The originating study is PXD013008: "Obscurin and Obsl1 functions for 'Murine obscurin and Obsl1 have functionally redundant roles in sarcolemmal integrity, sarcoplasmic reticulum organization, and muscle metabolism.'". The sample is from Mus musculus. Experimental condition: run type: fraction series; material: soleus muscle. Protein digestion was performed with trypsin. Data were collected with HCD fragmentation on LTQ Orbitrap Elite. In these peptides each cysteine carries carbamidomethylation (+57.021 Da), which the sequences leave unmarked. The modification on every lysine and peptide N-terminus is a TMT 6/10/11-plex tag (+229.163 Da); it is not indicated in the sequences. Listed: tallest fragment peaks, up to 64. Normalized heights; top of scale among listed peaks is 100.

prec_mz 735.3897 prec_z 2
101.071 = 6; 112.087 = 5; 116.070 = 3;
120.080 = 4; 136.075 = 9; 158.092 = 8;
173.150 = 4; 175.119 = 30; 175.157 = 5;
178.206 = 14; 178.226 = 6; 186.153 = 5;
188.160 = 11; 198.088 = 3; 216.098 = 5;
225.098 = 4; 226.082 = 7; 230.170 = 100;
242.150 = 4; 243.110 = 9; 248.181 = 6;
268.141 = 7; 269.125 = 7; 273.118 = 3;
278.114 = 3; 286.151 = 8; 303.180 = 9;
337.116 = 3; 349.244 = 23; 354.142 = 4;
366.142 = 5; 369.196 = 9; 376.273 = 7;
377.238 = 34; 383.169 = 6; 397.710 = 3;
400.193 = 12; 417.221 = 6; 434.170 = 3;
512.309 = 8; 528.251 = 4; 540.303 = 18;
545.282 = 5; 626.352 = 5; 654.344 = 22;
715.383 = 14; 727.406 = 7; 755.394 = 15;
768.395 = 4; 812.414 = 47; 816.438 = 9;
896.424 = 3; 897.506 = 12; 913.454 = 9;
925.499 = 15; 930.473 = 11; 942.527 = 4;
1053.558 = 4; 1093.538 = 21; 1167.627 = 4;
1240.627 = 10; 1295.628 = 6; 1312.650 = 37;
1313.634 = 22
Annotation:
y1	175.119
y2	303.180
y3	417.221
y4	545.282
y6	715.383
y7	816.438
y8	930.473
y9	1093.538
b1	377.238
b2	540.303
b3	654.344
b4	755.394
b5	812.414
b6	925.499
b7	1053.558
y1-NH3	158.092
y2-NH3	286.151
y3-NH3	400.193
y4-NH3	528.251
y8-NH3	913.454
a1	349.244
a2	512.309
a3	626.352
a6	897.506
int(NT-H2O)	198.088
int(NT)	216.098
int(LQ)	242.150
int(QN)	243.110
int(NTG)	273.118
int(YN)	278.114
imm. Q	101.071
imm. R-NH3	112.087
imm. F	120.080
imm. Y	136.075
tag ion	230.170
Leading candidate: FYNTGLQNQR - 0.99
Molecular formula: C62[13C]4H101N18[15N]O19 | Calculated monoisotopic mass: 1468.7626 Da | Intensity explained: 70% | Cleavages seen: 9 of 9 | Protein match: Prolyl endopeptidase (Prep, Q9QUR6) | Residues: 89-98 | Protein's organism: Mus musculus | Measured neutral mass: 1468.765 Da | Termini: one end was not made by the enzyme